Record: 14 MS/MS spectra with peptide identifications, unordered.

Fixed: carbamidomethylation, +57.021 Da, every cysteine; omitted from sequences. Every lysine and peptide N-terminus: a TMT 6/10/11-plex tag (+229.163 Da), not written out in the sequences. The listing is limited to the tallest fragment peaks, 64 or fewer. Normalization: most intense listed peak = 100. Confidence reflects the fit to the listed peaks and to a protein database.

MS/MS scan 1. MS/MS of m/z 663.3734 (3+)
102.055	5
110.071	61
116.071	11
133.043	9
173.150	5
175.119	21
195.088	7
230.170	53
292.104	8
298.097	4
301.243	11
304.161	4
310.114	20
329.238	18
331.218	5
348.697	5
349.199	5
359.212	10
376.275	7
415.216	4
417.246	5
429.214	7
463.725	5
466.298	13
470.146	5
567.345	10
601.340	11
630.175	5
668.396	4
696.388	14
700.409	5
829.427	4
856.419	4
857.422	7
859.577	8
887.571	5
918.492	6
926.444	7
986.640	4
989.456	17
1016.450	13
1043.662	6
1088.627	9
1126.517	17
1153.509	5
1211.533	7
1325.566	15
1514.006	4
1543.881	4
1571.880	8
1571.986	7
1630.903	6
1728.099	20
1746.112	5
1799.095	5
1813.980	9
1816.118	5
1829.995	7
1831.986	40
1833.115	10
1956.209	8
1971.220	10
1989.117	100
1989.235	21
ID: ELEVAEGGKAELER (fairly high, 90%)
Molecular formula: C80[13C]8H148N20[15N]2O29
Cleavages seen: 7 of 13
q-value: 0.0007
Peaks accounted for: [(175.119, "y1"), (304.161, "y2"), (417.246, "y3"), (1088.627, "y8"), (359.212, "b1"), (601.340, "b3"), (700.409, "b4"), (1571.880, "b11"), (1813.980, "b13"), (331.218, "a1"), (1543.881, "a11"), (102.055, "imm E"), (230.170, "tag ion")]

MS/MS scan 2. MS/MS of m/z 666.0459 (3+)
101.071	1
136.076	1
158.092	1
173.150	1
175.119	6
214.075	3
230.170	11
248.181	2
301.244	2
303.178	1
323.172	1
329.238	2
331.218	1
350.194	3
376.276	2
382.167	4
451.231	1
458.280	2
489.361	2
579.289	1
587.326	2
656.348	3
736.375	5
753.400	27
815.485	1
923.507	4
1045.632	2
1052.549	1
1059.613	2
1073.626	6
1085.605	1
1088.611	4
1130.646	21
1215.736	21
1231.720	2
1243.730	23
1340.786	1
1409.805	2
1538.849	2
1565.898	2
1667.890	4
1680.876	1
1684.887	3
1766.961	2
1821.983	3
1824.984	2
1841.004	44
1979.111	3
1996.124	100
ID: VEEKEGIPPQQQR (high, 99%)
Molecular formula: C81[13C]8H148N22[15N]2O27
Cleavages seen: 11 of 12
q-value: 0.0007
Peaks accounted for: [(175.119, "y1"), (303.178, "y2"), (656.348, "y5"), (753.400, "y6"), (923.507, "y8"), (1052.549, "y9"), (1409.805, "y10"), (1538.849, "y11"), (1667.890, "y12"), (329.238, "b1"), (458.280, "b2"), (587.326, "b3"), (1073.626, "b5"), (1130.646, "b6"), (1243.730, "b7"), (1340.786, "b8"), (1565.898, "b10"), (158.092, "y1-NH3"), (736.375, "y6-NH3"), (301.244, "a1"), (1045.632, "a5"), (1215.736, "a7"), (1996.124, "precursor"), (323.172, "int PPQ"), (451.231, "int PPQQ"), (579.289, "int PPQQQ"), (101.071, "imm Q"), (230.170, "tag ion")]

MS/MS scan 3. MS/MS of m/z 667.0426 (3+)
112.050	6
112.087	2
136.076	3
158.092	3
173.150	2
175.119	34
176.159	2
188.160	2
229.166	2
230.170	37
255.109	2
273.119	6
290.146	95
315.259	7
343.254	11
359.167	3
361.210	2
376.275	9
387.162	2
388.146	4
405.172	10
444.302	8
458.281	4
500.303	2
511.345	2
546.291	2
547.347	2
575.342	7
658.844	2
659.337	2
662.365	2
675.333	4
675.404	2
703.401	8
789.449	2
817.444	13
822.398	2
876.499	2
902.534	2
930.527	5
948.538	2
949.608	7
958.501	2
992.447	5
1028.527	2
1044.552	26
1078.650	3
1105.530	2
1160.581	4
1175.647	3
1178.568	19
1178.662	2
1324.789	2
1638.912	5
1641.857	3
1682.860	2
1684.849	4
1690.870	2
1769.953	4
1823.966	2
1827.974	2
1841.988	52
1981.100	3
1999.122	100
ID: MGQEFVESKEK (fairly high, 90%)
Molecular formula: C80[13C]12H150N17[15N]3O26S
Cleavages seen: 7 of 10
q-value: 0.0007
Peaks accounted for: [(376.275, "y1"), (949.608, "y4"), (1078.650, "y5"), (1324.789, "y7"), (1638.912, "y10"), (361.210, "b1"), (546.291, "b3"), (675.333, "b4"), (822.398, "b5"), (1999.122, "precursor"), (230.170, "tag ion")]

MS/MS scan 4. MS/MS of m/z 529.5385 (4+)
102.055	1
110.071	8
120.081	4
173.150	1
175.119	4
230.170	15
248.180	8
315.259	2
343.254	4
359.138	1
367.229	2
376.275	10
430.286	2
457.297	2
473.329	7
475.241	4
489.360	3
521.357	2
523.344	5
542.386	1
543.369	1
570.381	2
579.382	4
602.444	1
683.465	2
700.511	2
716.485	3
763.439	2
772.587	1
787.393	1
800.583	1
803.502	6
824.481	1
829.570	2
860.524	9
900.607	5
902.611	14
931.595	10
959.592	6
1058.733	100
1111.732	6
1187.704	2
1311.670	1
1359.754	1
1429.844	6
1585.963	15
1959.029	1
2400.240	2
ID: HVIPM[+15.9949]NPNTDDLFK (fairly high, 90%)
Molecular formula: C89[13C]8H153N21[15N]2O27S
Cleavages seen: 4 of 13
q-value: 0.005
Peaks accounted for: [(376.275, "y1"), (523.344, "y2"), (367.229, "b1"), (579.382, "b3"), (110.071, "imm H"), (120.081, "imm F"), (230.170, "tag ion")]

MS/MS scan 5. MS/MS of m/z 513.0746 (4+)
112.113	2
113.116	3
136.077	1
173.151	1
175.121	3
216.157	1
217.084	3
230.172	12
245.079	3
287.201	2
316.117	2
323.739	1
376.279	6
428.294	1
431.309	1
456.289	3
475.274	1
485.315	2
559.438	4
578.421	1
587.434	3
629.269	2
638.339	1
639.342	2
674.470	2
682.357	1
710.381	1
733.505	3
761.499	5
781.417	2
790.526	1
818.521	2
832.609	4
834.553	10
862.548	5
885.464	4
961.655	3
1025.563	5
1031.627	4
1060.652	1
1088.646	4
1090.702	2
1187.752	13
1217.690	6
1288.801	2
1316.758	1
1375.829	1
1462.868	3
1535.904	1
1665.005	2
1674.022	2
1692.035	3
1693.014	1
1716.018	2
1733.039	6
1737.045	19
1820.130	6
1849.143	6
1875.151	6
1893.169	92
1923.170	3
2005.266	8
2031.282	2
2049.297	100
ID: KSSTPEEVKK (high, 99%)
Molecular formula: C80[13C]16H165N17[15N]4O26
Cleavages seen: 9 of 9
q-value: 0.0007
Peaks accounted for: [(376.279, "y1"), (832.609, "y3"), (961.655, "y4"), (1090.702, "y5"), (1187.752, "y6"), (1288.801, "y7"), (1375.829, "y8"), (1462.868, "y9"), (587.434, "b1"), (674.470, "b2"), (761.499, "b3"), (862.548, "b4"), (1088.646, "b6"), (1217.690, "b7"), (1316.758, "b8"), (1674.022, "b9"), (559.438, "a1"), (733.505, "a3"), (834.553, "a4"), (1060.652, "a6"), (2049.297, "precursor"), (230.172, "tag ion")]

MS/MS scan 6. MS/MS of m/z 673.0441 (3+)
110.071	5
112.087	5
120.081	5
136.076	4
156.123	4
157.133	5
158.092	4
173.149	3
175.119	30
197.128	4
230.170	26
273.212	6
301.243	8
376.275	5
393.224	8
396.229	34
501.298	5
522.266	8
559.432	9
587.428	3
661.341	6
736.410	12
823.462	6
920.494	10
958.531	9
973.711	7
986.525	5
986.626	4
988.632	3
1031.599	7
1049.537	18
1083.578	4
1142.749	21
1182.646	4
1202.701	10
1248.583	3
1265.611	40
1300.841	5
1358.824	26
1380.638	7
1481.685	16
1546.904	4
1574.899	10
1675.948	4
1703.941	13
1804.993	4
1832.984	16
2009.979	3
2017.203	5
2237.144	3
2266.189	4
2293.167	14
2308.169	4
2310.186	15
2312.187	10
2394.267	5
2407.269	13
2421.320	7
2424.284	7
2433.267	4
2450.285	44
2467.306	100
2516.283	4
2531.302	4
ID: RDPPQYPVVPVHLDR (fairly high, 90%)
Molecular formula: C89[13C]4H146N25[15N]O24
Cleavages seen: 7 of 14
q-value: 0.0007
Peaks accounted for: [(175.119, "y1"), (736.410, "y6"), (1031.599, "y9"), (501.298, "b2"), (823.462, "b5"), (986.525, "b6"), (1083.578, "b7"), (1182.646, "b8"), (158.092, "y1-NH3"), (958.531, "a6"), (110.071, "imm H"), (112.087, "imm R-NH3"), (136.076, "imm Y"), (230.170, "tag ion")]

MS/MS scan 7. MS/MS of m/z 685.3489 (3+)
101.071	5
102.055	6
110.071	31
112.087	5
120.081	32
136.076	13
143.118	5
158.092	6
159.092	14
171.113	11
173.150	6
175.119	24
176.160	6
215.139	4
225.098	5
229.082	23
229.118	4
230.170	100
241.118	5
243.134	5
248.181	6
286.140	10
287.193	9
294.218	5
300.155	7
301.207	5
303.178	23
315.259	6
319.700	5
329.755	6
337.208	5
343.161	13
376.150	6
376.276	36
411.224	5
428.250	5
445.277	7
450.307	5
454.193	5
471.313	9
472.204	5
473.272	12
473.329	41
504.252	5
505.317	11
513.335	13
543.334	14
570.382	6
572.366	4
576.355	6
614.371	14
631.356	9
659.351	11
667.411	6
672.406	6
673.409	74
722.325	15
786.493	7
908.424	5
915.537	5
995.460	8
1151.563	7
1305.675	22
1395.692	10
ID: GWWPCYAEKDGAR (fairly high, 90%)
Molecular formula: C88[13C]8H138N22[15N]2O24S
Cleavages seen: 5 of 12
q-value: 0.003
Peaks accounted for: [(175.119, "y1"), (303.178, "y3"), (1395.692, "y10"), (287.193, "b1"), (473.272, "b2"), (659.351, "b3"), (158.092, "y1-NH3"), (445.277, "a2"), (631.356, "a3"), (102.055, "imm E"), (112.087, "imm R-NH3"), (136.076, "imm Y"), (159.092, "imm W"), (230.170, "tag ion")]

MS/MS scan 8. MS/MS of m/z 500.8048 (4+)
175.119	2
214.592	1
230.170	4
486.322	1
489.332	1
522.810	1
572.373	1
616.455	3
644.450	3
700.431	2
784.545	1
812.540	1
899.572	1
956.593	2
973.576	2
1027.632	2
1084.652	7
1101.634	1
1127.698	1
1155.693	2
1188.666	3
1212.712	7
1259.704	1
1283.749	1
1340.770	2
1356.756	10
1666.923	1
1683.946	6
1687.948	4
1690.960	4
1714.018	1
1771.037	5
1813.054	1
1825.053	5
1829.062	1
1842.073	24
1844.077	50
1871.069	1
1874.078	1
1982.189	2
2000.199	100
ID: GKPASGAGAGAGAGKR (high, 99%)
Molecular formula: C77[13C]12H153N24[15N]3O24
Cleavages seen: 13 of 15
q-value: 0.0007
Peaks accounted for: [(175.119, "y1"), (973.576, "y9"), (522.810, "y10^2+"), (1101.634, "y11"), (1188.666, "y12"), (1259.704, "y13"), (1356.756, "y14"), (1714.018, "y15"), (644.450, "b2"), (812.540, "b4"), (899.572, "b5"), (956.593, "b6"), (1027.632, "b7"), (1084.652, "b8"), (1155.693, "b9"), (1212.712, "b10"), (1283.749, "b11"), (1340.770, "b12"), (572.373, "y3-NH3"), (700.431, "y5-NH3"), (616.455, "a2"), (784.545, "a4"), (1127.698, "a9"), (2000.199, "precursor"), (486.322, "int AGK"), (230.170, "tag ion")]

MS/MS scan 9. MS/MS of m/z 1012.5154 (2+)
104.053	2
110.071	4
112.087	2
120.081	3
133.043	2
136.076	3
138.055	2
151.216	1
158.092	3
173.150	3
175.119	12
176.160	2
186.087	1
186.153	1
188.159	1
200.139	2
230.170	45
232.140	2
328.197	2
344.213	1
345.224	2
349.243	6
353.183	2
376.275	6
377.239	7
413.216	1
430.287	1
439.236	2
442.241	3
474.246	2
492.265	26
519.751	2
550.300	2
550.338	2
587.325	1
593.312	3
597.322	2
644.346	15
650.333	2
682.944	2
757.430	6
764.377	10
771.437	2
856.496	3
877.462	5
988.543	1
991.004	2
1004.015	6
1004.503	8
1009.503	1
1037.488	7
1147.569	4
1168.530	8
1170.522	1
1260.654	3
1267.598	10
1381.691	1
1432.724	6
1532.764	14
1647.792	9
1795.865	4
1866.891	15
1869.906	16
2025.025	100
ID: FDTGNLCMVIGGANLGR (high, 99%)
Molecular formula: C83[13C]4H143N24[15N]O26S2
Cleavages seen: 14 of 16
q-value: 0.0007
Peaks accounted for: [(175.119, "y1"), (232.140, "y2"), (345.224, "y3"), (587.325, "y6"), (644.346, "y7"), (757.430, "y8"), (856.496, "y9"), (1147.569, "y11"), (1260.654, "y12"), (1532.764, "y15"), (1647.792, "y16"), (377.239, "b1"), (492.265, "b2"), (593.312, "b3"), (650.333, "b4"), (764.377, "b5"), (877.462, "b6"), (1037.488, "b7"), (1168.530, "b8"), (1267.598, "b9"), (158.092, "y1-NH3"), (328.197, "y3-NH3"), (442.241, "y4-NH3"), (349.243, "a1"), (1009.503, "a7"), (186.087, "int AN"), (104.053, "imm M"), (112.087, "imm R-NH3"), (120.081, "imm F"), (133.043, "imm C(cam)"), (230.170, "tag ion")]

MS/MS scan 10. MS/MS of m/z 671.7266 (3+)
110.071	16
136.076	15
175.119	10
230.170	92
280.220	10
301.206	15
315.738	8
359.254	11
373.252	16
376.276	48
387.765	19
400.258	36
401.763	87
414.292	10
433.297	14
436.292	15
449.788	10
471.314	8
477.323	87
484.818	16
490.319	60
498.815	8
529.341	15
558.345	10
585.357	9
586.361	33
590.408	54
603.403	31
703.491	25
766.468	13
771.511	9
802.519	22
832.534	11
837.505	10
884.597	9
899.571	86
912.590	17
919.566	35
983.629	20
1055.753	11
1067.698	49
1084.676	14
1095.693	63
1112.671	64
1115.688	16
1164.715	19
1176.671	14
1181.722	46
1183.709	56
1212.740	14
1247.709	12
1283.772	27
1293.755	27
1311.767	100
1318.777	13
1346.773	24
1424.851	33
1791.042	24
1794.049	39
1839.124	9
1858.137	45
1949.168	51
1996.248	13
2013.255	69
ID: M[+15.9949]KEIAEAYLGGK (fairly high, 90%)
Molecular formula: C82[13C]12H156N17[15N]3O25S
Cleavages seen: 6 of 11
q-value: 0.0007
Peaks accounted for: [(376.276, "y1"), (433.297, "y2"), (490.319, "y3"), (603.403, "y4"), (766.468, "y5"), (837.505, "y6"), (1176.671, "b6"), (1247.709, "b7"), (912.590, "b4-CH4SO"), (983.629, "b5-CH4SO"), (1112.671, "b6-CH4SO"), (1183.709, "b7-CH4SO"), (1346.773, "b8-CH4SO"), (136.076, "imm Y"), (230.170, "tag ion")]

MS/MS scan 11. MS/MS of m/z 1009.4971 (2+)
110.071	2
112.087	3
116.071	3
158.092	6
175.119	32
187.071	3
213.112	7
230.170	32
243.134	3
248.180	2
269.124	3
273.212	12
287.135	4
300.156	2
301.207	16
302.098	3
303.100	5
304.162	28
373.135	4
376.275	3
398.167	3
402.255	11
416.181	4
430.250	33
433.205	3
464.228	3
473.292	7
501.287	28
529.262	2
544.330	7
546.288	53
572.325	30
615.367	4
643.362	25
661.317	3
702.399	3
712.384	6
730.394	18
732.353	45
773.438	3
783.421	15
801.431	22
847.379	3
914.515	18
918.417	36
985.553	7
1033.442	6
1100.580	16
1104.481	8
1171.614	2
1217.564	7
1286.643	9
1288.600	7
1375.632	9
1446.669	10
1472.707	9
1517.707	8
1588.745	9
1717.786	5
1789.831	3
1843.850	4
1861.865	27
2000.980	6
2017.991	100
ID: AEAAASALADADADLEER (high, 99%)
Molecular formula: C80[13C]4H137N22[15N]O34
Cleavages seen: 17 of 17
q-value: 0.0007
Peaks accounted for: [(175.119, "y1"), (304.162, "y2"), (433.205, "y3"), (546.288, "y4"), (661.317, "y5"), (732.353, "y6"), (847.379, "y7"), (918.417, "y8"), (1033.442, "y9"), (1104.481, "y10"), (1217.564, "y11"), (1288.600, "y12"), (1375.632, "y13"), (1446.669, "y14"), (1517.707, "y15"), (1588.745, "y16"), (1717.786, "y17"), (301.207, "b1"), (430.250, "b2"), (501.287, "b3"), (572.325, "b4"), (643.362, "b5"), (730.394, "b6"), (801.431, "b7"), (914.515, "b8"), (985.553, "b9"), (1100.580, "b10"), (1171.614, "b11"), (1286.643, "b12"), (1472.707, "b14"), (158.092, "y1-NH3"), (287.135, "y2-NH3"), (416.181, "y3-NH3"), (529.262, "y4-NH3"), (712.384, "b6-H2O"), (783.421, "b7-H2O"), (273.212, "a1"), (402.255, "a2"), (473.292, "a3"), (544.330, "a4"), (615.367, "a5"), (702.399, "a6"), (773.438, "a7"), (2017.991, "precursor"), (187.071, "int AD"), (243.134, "int LE"), (300.156, "int LAD"), (302.098, "int DAD"), (373.135, "int ADAD"), (112.087, "imm R-NH3"), (230.170, "tag ion")]

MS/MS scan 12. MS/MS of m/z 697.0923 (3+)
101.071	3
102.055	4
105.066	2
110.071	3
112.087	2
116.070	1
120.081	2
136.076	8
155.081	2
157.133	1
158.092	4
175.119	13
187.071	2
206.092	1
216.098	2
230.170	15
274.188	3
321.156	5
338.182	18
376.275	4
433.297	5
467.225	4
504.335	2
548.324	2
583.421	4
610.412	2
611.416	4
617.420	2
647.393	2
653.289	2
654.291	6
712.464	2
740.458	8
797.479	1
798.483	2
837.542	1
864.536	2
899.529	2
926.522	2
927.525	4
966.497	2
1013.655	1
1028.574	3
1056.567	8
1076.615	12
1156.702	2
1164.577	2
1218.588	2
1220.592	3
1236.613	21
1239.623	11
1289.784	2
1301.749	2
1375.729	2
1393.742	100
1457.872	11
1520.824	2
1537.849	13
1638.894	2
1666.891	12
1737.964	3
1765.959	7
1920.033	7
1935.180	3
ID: KNYPDPVSIIQK (fairly high, 90%)
Molecular formula: C88[13C]12H164N19[15N]3O25
Cleavages seen: 5 of 11
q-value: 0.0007
Peaks accounted for: [(376.275, "y1"), (504.335, "y2"), (617.420, "y3"), (1013.655, "y7"), (864.536, "b3"), (1076.615, "b5"), (101.071, "imm Q"), (136.076, "imm Y"), (230.170, "tag ion")]

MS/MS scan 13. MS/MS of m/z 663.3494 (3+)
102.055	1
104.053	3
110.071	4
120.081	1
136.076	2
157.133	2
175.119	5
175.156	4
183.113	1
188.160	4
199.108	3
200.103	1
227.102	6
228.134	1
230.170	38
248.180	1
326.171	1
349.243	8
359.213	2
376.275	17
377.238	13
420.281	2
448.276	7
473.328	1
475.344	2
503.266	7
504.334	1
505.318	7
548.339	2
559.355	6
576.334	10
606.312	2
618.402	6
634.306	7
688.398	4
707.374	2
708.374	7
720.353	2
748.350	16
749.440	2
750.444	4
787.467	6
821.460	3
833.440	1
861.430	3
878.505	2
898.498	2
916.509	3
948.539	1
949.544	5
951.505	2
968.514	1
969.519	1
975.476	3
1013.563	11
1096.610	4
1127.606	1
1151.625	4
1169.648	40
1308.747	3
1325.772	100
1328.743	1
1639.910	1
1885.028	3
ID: ESGMNLNPEVEGTLIR (high, 99%)
Molecular formula: C81[13C]4H143N22[15N]O29S
Cleavages seen: 11 of 15
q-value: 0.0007
Peaks accounted for: [(175.119, "y1"), (559.355, "y5"), (688.398, "y6"), (787.467, "y7"), (916.509, "y8"), (1013.563, "y9"), (1127.606, "y10"), (359.213, "b1"), (503.266, "b3"), (634.306, "b4"), (748.350, "b5"), (861.430, "b6"), (975.476, "b7"), (898.498, "y8-H2O"), (606.312, "a4"), (720.353, "a5"), (833.440, "a6"), (102.055, "imm E"), (104.053, "imm M"), (230.170, "tag ion")]

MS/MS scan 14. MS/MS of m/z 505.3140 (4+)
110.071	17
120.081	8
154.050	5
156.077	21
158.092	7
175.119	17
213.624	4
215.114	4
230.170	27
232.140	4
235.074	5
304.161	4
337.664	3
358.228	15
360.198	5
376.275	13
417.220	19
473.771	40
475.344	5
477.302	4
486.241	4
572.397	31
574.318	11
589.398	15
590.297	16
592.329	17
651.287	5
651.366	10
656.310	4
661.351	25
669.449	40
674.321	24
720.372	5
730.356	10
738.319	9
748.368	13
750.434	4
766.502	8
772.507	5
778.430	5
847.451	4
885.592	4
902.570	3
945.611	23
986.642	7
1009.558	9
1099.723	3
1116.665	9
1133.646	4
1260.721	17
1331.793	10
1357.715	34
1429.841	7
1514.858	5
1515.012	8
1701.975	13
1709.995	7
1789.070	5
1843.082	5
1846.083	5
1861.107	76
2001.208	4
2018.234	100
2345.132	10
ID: ANKITITNDKGR (fairly high, 90%)
Molecular formula: C79[13C]12H159N22[15N]3O25
Cleavages seen: 7 of 11
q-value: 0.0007
Peaks accounted for: [(175.119, "y1"), (232.140, "y2"), (589.398, "y3"), (1133.646, "y8"), (772.507, "b3"), (885.592, "b4"), (986.642, "b5"), (1099.723, "b6"), (1429.841, "b9"), (158.092, "y1-NH3"), (215.114, "y2-NH3"), (2018.234, "precursor"), (230.170, "tag ion")]

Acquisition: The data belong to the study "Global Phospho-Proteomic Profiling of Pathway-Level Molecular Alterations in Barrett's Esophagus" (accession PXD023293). Taxonomy: Homo sapiens. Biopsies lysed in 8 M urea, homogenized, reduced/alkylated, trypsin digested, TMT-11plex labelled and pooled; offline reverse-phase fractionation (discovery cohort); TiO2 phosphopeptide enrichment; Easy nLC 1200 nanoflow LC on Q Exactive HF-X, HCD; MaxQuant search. The proteins underwent trypsin digestion. Acquisition instrument: Q Exactive HF-X. Multiply charged fragments may be listed at their singly charged m/z, since the data were charge-deconvoluted.